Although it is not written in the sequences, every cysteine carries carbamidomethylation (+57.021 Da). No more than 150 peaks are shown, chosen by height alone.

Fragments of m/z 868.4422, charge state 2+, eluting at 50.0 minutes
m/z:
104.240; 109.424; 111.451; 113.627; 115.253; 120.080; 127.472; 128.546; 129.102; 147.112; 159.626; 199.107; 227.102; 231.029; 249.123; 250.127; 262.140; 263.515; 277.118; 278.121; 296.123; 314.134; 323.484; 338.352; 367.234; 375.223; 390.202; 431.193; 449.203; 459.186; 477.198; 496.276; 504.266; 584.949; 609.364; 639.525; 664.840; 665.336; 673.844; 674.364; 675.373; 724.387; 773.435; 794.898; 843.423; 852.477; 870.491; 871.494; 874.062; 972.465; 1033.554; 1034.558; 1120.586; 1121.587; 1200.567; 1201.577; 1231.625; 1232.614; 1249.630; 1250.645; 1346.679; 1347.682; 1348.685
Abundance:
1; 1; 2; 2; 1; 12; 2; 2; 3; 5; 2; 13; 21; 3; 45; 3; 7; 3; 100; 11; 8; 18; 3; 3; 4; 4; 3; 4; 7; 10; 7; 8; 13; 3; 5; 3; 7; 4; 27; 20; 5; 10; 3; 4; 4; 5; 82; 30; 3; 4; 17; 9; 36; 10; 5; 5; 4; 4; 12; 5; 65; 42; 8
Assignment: FEIPESYPVGIELDK
Estimated confidence: 99%
Could also be: -
Chemical formula: C81H122N16O26
Share of listed intensity explained: 87%
Bonds covered: 12 of 14
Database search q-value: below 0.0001
What each peak is: 120.08 [Imm-F], 129.10 [y1-H2O+], 147.11 [y1+], 199.11 [internal PE-CO], 227.10 [internal PE], 249.12 [a2+], 250.13 [a2+ 13C], 262.14 [y2+], 277.12 [b2+], 278.12 [b2+ 13C], 296.12 [internal PES-H2O], 314.13 [internal PES], 367.23 [internal PVGI], 375.22 [y3+], 390.20 [b3+], 477.20 [internal PESY], 496.28 [internal PVGIE], 504.27 [y4+], 664.84 [y12-H2O++], 665.34 [y12-H2O++ 13C], 673.84 [y12++], 674.36 [y6+], 675.37 [y6+ 13C], 773.44 [y7+], 852.48 [y8-H2O+], 870.49 [y8+], 871.49 [y8+ 13C], 1033.55 [y9+], 1034.56 [y9+ 13C], 1120.59 [y10+], 1121.59 [y10+ 13C], 1231.63 [y11-H2O+], 1249.63 [y11+], 1346.68 [y12+], 1347.68 [y12+ 13C], 1348.69 [y12+ 13C2]

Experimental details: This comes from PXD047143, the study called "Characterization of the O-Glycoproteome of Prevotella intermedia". The material is from Prevotella intermedia ATCC 25611 = DSM 20706. Sample conditions: strain: ATCC 25611. The proteins had been digested by trypsin. Analysis was carried out on Orbitrap Fusion Lumos.